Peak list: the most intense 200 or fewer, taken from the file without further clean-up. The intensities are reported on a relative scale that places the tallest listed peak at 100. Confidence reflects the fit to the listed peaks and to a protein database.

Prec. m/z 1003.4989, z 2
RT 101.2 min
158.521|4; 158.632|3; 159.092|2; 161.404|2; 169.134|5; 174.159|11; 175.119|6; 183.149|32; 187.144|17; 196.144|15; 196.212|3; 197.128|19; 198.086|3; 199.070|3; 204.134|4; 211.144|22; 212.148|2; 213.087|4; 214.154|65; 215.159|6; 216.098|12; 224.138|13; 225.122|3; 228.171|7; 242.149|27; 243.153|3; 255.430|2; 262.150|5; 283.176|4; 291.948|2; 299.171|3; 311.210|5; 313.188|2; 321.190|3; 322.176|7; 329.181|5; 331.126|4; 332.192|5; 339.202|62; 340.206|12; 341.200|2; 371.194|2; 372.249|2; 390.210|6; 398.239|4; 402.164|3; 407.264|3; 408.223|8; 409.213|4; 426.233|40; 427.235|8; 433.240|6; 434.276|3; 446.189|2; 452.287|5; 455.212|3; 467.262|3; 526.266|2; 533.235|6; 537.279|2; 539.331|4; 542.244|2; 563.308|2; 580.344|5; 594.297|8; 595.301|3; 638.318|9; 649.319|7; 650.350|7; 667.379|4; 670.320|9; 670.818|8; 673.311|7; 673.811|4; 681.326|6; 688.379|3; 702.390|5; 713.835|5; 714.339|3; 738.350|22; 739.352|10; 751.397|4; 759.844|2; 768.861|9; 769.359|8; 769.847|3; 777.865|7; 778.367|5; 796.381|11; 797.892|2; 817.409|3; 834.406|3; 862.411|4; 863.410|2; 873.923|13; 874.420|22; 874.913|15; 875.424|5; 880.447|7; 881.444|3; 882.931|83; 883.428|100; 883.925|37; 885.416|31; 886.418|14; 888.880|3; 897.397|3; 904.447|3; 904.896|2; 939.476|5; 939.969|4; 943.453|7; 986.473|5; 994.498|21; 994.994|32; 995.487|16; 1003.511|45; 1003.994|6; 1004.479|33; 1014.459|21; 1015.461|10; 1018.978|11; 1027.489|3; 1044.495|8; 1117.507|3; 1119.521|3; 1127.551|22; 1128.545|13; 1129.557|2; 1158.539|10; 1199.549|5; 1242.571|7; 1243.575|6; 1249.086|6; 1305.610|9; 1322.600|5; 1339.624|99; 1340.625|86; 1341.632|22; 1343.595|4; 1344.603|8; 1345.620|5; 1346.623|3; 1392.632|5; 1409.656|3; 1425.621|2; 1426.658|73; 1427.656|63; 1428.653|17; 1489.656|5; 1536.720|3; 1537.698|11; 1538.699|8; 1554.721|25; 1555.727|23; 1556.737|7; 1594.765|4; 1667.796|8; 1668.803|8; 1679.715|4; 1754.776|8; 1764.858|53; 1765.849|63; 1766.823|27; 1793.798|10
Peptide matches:
* QIPLQSPDLEFGSGFQSR, 0.99
Modifications: none; Molecular formula: C89H136N24O29; Calculated monoisotopic mass: 2004.9905 Da; Error: -3.6 ppm; Bonds covered: 17 of 17; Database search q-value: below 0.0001
Peaks accounted for:
883.428 → y16++ isotope
1339.624 → y12
1340.625 → y12 isotope
882.931 → y16++
1426.658 → y13
214.154 → a2
1765.849 → y16 isotope
1427.656 → y13 isotope
339.202 → b3
1764.858 → y16
426.233 → int PLQS
883.925 → y16++ 2nd isotope
183.149 → int IP-CO
994.994 → p-NH3++
885.416 → y8
242.149 → b2
1554.721 → y14
1555.727 → y14 isotope
1127.551 → y10
1341.632 → y12 2nd isotope
738.350 → y7
211.144 → int IP
874.420 → y16-NH3++
1014.459 → y9
994.498 → p-H2O++
1428.653 → y13 2nd isotope
995.487 → p-NH3++ isotope
886.418 → y8 isotope
873.923 → y16-H2O++
224.138 → b2-H2O
1128.545 → y10 isotope
340.206 → b3 isotope
216.098 → int QS
1537.698 → y14-NH3
1015.461 → y9 isotope
739.352 → y7 isotope
768.861 → y14-H2O++
670.320 → y12++
638.318 → int PLQSPD
670.818 → y12++ isotope
1667.796 → y15
1668.803 → y15 isotope
427.235 → int PLQS isotope
594.297 → y5
1538.699 → y14-NH3 isotope
769.359 → y14-H2O++ isotope
1556.737 → y14 2nd isotope
322.176 → b3-NH3
777.865 → y14++
1242.571 → y11
650.350 → b6-NH3
1243.575 → y11 isotope
681.326 → y6
390.210 → y3
215.159 → a2 isotope
175.119 → y1
778.367 → y14++ isotope
452.287 → b4
1322.600 → y12-NH3
713.835 → y13++
262.150 → y2
580.344 → b5
329.181 → int LQS
311.210 → a3
939.476 → y17++
213.087 → int PD
667.379 → b6
434.276 → b4-H2O
1536.720 → y14-H2O
1409.656 → y13-NH3
243.153 → b2 isotope
455.212 → int PDLE
714.339 → y13++ isotope
834.406 → y15++
198.086 → int QS-H2O
321.190 → b3-H2O
225.122 → b2-NH3
595.301 → y5 isotope
1129.557 → y10 2nd isotope
537.279 → y4
563.308 → b5-NH3
212.148 → int IP isotope
Probable second peptide in the scan: SGDAAIVDM(+15.99)VPGKPMC(+57.02)VESFSDYPPLGR (3+, m/z 1004.46): b4 331.126, b5 402.164, y5 539.331, y6 702.390, y8 904.447, y15 1754.776

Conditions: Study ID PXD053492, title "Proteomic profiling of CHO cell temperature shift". In terms of species, the sample is from Cricetulus griseus. The proteins were cleaved with trypsin. Data were collected with HCD fragmentation on Orbitrap Eclipse.